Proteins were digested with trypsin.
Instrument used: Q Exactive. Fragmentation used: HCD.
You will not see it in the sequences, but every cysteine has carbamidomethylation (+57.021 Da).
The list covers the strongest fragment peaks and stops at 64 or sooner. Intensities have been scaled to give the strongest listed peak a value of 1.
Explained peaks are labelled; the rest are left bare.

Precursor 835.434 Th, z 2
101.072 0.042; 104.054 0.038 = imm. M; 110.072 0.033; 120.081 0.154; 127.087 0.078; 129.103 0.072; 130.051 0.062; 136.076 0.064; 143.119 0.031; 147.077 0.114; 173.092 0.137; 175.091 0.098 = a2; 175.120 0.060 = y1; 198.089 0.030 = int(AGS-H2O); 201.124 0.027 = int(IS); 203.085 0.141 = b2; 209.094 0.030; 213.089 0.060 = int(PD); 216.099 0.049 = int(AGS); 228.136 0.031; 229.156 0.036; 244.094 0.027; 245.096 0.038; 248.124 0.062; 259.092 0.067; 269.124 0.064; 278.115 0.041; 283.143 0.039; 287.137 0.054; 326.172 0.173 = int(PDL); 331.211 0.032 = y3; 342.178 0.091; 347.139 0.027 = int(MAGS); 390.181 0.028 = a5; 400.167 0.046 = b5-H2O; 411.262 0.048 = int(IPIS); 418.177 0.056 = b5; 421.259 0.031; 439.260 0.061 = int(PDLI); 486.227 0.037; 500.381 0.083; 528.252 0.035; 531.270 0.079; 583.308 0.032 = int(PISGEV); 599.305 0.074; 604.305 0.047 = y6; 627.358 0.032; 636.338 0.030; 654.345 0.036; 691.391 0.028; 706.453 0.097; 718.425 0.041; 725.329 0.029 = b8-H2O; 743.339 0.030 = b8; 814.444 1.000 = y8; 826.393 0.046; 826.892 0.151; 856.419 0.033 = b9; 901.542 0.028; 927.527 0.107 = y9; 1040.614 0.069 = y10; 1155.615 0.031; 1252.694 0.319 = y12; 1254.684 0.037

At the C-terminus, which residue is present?
Arginine [R].

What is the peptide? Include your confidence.
AMAGSPDLIPISGEVGR
Probability: 99%

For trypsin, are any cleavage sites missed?
Zero missed sites.

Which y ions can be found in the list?
y1, y3, y6, y8, y9, y10 and y12.

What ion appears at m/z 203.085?
The peak at m/z 203.085 comes from b2, that is, the first 2 residues (AM), charge 1+.